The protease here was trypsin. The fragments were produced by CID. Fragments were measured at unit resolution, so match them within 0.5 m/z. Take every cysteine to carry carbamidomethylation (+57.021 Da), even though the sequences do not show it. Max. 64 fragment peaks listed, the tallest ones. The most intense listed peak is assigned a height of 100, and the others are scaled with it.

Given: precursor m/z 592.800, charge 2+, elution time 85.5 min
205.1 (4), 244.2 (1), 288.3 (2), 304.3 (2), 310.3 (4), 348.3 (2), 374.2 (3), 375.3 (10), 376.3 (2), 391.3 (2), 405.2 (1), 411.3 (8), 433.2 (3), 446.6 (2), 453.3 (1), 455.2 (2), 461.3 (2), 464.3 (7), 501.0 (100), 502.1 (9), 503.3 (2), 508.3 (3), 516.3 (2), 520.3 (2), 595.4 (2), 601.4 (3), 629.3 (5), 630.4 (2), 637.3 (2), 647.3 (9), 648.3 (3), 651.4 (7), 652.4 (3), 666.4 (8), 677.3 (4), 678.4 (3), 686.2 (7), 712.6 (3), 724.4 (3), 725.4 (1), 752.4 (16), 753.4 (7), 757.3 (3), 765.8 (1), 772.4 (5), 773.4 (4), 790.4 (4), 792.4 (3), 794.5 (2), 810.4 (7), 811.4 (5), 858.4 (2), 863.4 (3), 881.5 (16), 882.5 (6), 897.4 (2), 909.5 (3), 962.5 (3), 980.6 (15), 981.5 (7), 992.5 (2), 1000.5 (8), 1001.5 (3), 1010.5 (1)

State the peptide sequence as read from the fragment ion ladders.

The precursor at m/z 592.800, charge 2+, has a neutral mass of 1183.585 Da.

In the y series, reading runs from the C-terminus and begins at water plus a proton (19.018):
y2 288.3: +269.3 = a mass that would fit L/I + R
y3 375.3: +87.0 = S
y5 651.4: +276.1 = a mass that would fit E + F, or E + M(+15.99), or L/I + Y
y6 752.4: +101.0 = T
y7 881.5: +129.1 = E
y8 980.6: +99.1 = V
Going from the last y ion to the whole peptide (MH+): 204.0 = a mass that would fit F + G, or G + M(+15.99)

Here is the b series, read from the N-terminus and starting from a proton (1.007):
b2 205.1: +204.1 = a mass that would fit F + G, or G + M(+15.99)
b3 304.3: +99.2 = V
b4 433.2: +128.9 = E
b6 647.3: +214.1 = a mass that would fit D + V, or L/I + T
b7 810.4: +163.1 = Y
b8 897.4: +87.0 = S
b9 1010.5: +113.1 = L/I
Delta (MH+ - H2O - last b): 156.1 = R

b 647.3 plus y 651.4 differs from the neutral mass plus two protons by 113.1 = L/I

Combined: {204.1}VETLYSLR. These steps give only the mass of each gap. Leu and Ile weigh the same, so both are written L.

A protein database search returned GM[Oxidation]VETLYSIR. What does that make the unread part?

GM[Oxidation] weighs 204.057, for the gap of 204.1.
The whole peptide comes to 1183.591 Da, against 1183.585 measured.

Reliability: secure, 99%
Peak annotations: 288.3 [y2], 375.3 [y3], 651.4 [y5], 752.4 [y6], 881.5 [y7], 980.6 [y8], 205.1 [b2], 304.3 [b3], 433.2 [b4], 647.3 [b6], 810.4 [b7], 897.4 [b8], 1010.5 [b9], 863.4 [y7-H2O], 962.5 [y8-H2O], 516.3 [b5-H2O], 629.3 [b6-H2O], 792.4 [b7-H2O], 376.3 [y3 M+1], 630.4 [b6-H2O M+1], 648.3 [b6 M+1], 652.4 [y5 M+1], 753.4 [y6 M+1], 811.4 [b7 M+1], 882.5 [y7 M+1], 981.5 [y8 M+1]